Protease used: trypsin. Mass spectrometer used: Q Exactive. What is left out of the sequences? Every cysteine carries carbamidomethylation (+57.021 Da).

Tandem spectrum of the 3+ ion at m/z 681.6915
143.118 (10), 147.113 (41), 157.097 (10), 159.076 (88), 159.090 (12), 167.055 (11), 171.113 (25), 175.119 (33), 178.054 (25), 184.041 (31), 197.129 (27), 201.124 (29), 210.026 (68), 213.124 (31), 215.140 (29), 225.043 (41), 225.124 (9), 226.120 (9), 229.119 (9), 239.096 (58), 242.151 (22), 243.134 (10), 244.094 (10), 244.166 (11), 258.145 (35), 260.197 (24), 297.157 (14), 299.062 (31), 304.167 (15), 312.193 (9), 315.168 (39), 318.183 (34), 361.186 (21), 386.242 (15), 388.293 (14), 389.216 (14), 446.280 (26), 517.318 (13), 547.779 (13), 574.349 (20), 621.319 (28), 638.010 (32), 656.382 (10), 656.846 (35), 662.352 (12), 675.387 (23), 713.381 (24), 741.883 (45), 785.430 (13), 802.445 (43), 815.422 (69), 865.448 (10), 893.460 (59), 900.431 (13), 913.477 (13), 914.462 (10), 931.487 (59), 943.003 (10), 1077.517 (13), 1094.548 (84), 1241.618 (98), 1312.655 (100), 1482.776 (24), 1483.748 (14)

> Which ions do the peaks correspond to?
| m/z | ion |
|---|---|
| 1312.655 | y11 |
| 1241.618 | b12 |
| 159.076 | b2 |
| 1094.548 | y9 |
| 815.422 | y14^2+ |
| 893.460 | y16^2+ |
| 931.487 | y8 |
| 741.883 | y13^2+ |
| 802.445 | b9 |
| 147.113 | y1 |
| 315.168 | b4 |
| 258.145 | b3 |
| 318.183 | int. FGL |
| 621.319 | y10^2+ |
| 171.113 | int. GL |
| 713.381 | y12^2+ |
| 260.197 | y2 |
| 1482.776 | y13 |
| 242.151 | int. GLA |
| 361.186 | int. GVFG |
| 574.349 | y5 |
| 304.167 | int. GVF |
| 297.157 | b4-H2O |
| 388.293 | y3 |
| 389.216 | int. FGLA |
| 547.779 | y9^2+ |
| 913.477 | y8-H2O |
| 1077.517 | y9-NH3 |
| 244.094 | int. EN |
| 943.003 | y17^2+ |
| 143.118 | int. GL-CO |
| 914.462 | y8-NH3 |
| 157.097 | int. GV |

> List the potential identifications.
TGVGVFGLAFYENNADKLK
Conf.: firm

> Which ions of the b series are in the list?
b2, b3, b4, b9 and b12.

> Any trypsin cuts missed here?
1 (after K17).

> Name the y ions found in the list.
y1, y2, y3, y5, y8, y9, y10, y11, y12, y13, y14, y16 and y17.

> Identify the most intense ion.
It is y11 at m/z 1312.655: the last 11 residues (AFYENNADKLK), charge 1+.